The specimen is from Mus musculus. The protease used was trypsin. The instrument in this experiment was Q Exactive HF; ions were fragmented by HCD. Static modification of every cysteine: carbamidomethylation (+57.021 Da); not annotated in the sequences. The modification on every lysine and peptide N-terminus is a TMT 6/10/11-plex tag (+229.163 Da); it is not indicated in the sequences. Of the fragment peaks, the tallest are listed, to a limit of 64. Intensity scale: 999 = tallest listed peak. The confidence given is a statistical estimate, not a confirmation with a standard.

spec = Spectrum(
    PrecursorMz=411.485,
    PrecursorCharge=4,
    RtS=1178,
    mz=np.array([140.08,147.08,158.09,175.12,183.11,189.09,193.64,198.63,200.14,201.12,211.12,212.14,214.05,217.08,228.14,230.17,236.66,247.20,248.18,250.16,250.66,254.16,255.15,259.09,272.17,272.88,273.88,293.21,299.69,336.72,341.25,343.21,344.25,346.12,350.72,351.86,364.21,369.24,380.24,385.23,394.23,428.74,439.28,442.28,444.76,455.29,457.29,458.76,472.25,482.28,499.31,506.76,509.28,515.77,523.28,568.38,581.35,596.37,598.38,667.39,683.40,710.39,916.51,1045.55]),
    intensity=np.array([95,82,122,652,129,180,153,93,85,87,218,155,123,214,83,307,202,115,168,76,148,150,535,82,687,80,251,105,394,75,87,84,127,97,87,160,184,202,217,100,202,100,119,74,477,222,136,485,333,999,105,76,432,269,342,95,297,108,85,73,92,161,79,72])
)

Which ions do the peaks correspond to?
175.12,y1
272.17,y2
499.31,y4
250.16,y4 2+
598.38,y5
299.69,y5 2+
364.21,y6 2+
428.74,y7 2+
472.25,y8 2+
515.77,y9 2+
193.64,b1 2+
250.66,b2 2+
350.72,b4 2+
394.23,b5 2+
916.51,b6
458.76,b6 2+
1045.55,b7
523.28,b7 2+
158.09,y1-NH3
254.16,y2-H2O
255.15,y2-NH3
482.28,y4-NH3
581.35,y5-NH3
710.39,y6-NH3
506.76,y9-H2O 2+
596.37,b3-NH3
683.40,b4-NH3
385.23,b5-H2O 2+
183.11,internal LS-H2O
189.09,internal SE-CO
201.12,internal LS
217.08,internal SE
228.14,internal AR
259.09,internal EE
346.12,internal SEE
230.17,tag ion

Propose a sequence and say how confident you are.
RNLSSEEVARPR
How sure: high